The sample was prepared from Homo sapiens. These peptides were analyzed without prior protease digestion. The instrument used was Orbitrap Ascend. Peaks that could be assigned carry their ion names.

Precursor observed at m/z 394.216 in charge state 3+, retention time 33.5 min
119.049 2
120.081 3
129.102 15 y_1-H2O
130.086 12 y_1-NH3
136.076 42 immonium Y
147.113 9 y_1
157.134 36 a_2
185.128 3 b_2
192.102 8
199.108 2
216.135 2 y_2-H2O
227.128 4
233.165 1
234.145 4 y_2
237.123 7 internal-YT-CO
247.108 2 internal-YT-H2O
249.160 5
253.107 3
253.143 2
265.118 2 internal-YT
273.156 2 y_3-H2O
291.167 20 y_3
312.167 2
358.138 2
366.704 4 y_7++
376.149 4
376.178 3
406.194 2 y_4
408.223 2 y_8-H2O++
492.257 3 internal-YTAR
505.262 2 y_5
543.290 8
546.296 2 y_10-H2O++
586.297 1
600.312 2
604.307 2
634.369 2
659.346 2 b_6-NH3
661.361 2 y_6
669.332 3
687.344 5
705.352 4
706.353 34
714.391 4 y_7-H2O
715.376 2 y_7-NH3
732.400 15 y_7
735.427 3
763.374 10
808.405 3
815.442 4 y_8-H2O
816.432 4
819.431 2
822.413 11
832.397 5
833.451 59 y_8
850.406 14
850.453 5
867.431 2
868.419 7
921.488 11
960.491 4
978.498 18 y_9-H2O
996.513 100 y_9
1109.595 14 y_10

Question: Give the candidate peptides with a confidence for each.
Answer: ALYTARVDGSK
Certainty: secure

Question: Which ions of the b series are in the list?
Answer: b2.

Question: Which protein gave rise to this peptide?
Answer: C-X-C motif chemokine 14 (CXCL14, O95715), residues 26 to 36.

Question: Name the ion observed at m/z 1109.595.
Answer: The peak at m/z 1109.595 belongs to y_10, i.e. the last 10 residues (LYTARVDGSK), charge 1+.